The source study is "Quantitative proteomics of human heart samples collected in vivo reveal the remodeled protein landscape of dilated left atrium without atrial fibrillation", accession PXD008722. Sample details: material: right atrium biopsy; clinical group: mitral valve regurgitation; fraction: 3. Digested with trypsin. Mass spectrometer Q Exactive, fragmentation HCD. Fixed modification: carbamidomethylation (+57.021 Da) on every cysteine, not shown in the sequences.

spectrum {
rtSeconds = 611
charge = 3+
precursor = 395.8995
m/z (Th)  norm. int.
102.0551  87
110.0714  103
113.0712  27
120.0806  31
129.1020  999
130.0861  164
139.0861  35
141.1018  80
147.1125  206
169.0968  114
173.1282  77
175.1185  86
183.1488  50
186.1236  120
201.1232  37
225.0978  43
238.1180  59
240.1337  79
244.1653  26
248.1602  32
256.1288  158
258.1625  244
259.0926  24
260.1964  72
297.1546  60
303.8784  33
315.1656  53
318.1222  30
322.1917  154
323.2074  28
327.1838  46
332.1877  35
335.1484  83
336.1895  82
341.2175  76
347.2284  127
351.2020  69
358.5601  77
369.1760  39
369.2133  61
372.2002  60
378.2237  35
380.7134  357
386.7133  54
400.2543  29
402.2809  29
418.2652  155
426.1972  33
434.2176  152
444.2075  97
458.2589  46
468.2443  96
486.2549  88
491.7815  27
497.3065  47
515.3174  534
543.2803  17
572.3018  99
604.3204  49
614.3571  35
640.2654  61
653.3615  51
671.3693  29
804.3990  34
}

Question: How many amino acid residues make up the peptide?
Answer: Its length is 11 residues.

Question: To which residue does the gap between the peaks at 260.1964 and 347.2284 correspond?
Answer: The gap comes to 87.0320. The residue that fits is serine (S), residue mass 87.0320.

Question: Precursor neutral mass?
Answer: The expression (m/z − 1.00728) × 3 evaluates to 1184.677 Da.

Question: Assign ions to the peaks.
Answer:
ion	m/z
y1 +K	147.1125
y2 +L	260.1964
y3 +S	347.2284
y4 +A	418.2652
y5 +P	515.3174
y5 2+	258.1625
b2 +GK	186.1236
b3 +E	315.1656
b4 +E	444.2075
b5 +K	572.3018
b6 +V	671.3693
b6 2+	336.1895
y1-H2O	129.1020
y1-NH3	130.0861
y4-H2O	400.2543
y4-NH3 2+	201.1232
y5-H2O	497.3065
y9-H2O 2+	491.7815
b2-NH3	169.0968
b3-H2O	297.1546
b4-H2O	426.1972
b6-H2O	653.3615
b6-H2O 2+	327.1838
PAS-H2O internal	238.1180
PAS internal	256.1288
PASL internal	369.2133
EEKV internal	486.2549
immonium E	102.0551

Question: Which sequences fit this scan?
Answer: GKEEKVPASLK
Confidence: 99%

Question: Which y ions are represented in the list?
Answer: y1, y2, y3, y4 and y5.